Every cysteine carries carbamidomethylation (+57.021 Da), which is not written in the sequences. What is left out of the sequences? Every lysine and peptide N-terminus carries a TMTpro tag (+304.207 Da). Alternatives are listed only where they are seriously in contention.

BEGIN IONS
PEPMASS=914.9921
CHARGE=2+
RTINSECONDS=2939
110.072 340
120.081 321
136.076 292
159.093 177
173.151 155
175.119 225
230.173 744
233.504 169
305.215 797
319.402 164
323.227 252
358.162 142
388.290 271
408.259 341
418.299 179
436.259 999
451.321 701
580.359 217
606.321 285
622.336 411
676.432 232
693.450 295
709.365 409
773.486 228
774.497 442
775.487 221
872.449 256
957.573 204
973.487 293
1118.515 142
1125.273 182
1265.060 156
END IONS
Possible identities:
1) MWSYTYLEK - high, 90%
Chemical formula: C74[13C]14H131N13[15N]4O22S
Calculated mass: 1827.9726 Da
Error: -1.6 ppm
Matched intensity: 54%
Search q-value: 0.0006
Protein's organism: Mus musculus
Peak assignments: 136.076 imm. Y | 159.093 imm. W | 305.215 tag ion | 408.259 a1 | 436.259 b1 | 451.321 y1 | 580.359 y2 | 622.336 b2 | 676.432 y3-NH3 | 693.450 y3 | 709.365 b3 | 957.573 y5 | 973.487 b5 | 1118.515 b6-H2O

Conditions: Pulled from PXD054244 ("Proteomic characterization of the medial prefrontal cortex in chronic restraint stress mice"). The sample was taken from Mus musculus. The digest was prepared with trypsin. Source instrument: Orbitrap Fusion Lumos.